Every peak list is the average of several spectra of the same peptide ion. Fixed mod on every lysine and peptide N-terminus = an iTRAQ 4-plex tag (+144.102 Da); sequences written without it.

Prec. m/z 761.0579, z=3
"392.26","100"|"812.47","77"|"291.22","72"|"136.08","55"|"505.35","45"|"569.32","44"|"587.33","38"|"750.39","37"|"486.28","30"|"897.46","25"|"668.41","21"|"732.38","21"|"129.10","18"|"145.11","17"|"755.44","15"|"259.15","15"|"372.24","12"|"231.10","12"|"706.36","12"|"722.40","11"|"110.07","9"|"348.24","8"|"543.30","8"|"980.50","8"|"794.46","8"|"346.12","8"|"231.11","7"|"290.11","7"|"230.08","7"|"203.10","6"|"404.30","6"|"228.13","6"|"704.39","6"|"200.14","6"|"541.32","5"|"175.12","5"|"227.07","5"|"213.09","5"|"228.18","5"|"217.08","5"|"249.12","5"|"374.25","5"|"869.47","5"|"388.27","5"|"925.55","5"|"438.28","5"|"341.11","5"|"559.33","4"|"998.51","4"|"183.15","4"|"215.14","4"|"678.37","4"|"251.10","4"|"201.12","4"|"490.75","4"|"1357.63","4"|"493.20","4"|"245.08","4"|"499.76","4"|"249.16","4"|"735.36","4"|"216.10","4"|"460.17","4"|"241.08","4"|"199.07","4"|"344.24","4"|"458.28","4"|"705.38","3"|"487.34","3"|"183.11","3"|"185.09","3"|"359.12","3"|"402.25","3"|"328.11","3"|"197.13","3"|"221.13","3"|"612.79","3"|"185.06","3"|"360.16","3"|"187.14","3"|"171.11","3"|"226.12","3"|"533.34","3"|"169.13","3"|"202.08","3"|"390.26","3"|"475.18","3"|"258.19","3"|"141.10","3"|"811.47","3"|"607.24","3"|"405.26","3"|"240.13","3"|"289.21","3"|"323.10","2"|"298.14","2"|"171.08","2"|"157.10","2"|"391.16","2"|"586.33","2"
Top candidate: NINTYFTEDNIGSYITK
Est. probability: 99%
PTMs: only the fixed ones; Molecular formula: C97[13C]6H157N23[15N]2O33; Calculated monoisotopic mass: 2280.1518 Da; Share of listed intensity explained: 79%; Stretches of unproven order: E8-N10
Peaks accounted for: 136.08 Y immonium, 145.11 intact tag, 171.11 int(IG), 187.14 int(IT-CO), 197.13 int(IT-H2O), 200.14 int(IN-CO), 202.08 int(DN-CO), 203.10 int(TE-CO), 213.09 int(TE-H2O), 215.14 int(IT), 216.10 int(NT), 217.08 int(ED-CO), 221.13 int(FT-CO), 227.07 int(ED-H2O), 228.13 int(IN), 230.08 int(DN), 231.10 int(TE), 231.11 int(FT-H2O), 245.08 int(ED), 249.12 int(FT), 251.10 int(SY), 259.15 b1, 291.22 y1, 328.11 int(TED-H2O), 341.11 int(EDN-H2O), 344.24 a2, 346.12 int(TED), 359.12 int(EDN), 372.24 b2, 374.25 y2-H2O, 392.26 y2, 458.28 a3, 460.17 int(TEDN), 486.28 b3, 487.34 y3-H2O, 493.20 int(FTED), 505.35 y3, 559.33 a4, 569.32 b4-H2O, 587.33 b4, 668.41 y4, 722.40 a5, 732.38 b5-H2O, 750.39 b5, 755.44 y5, 794.46 y6-H2O, 812.47 y6, 869.47 a6, 897.46 b6, 925.55 y7, 980.50 b7-H2O, 998.51 b7

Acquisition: Species of origin: Plasmodium falciparum. Fragment ions were generated by HCD.